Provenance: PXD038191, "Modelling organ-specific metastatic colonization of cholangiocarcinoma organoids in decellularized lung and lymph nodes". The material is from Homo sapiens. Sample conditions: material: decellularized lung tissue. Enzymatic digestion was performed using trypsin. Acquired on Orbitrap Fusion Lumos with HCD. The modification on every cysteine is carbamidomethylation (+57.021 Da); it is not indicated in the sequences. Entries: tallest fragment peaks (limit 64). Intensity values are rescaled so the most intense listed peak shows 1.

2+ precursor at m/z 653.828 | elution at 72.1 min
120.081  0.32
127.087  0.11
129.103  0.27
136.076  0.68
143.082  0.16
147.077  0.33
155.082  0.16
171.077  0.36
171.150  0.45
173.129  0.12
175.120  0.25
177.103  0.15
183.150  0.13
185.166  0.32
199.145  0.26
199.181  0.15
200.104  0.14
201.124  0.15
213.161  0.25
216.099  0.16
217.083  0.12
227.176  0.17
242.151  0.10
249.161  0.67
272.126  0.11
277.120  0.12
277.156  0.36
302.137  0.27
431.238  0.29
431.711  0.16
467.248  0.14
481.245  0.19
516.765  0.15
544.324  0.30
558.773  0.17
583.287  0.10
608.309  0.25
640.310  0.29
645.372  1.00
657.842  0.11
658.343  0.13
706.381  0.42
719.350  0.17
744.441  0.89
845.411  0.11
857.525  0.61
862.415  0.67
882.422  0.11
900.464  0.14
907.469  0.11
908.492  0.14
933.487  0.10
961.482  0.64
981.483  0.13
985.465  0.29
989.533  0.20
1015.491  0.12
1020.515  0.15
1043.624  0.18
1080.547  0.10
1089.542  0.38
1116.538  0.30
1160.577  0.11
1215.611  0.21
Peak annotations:
ion	m/z
Y immonium	136.076
y2	147.077
a2	183.150
y3-H2O	200.104
b9	862.415
a10	933.487
b10	961.482
b12	1089.542
b13	1160.577
Assignment: LPYGYGPGGVAGAAG
Est. probability: 80%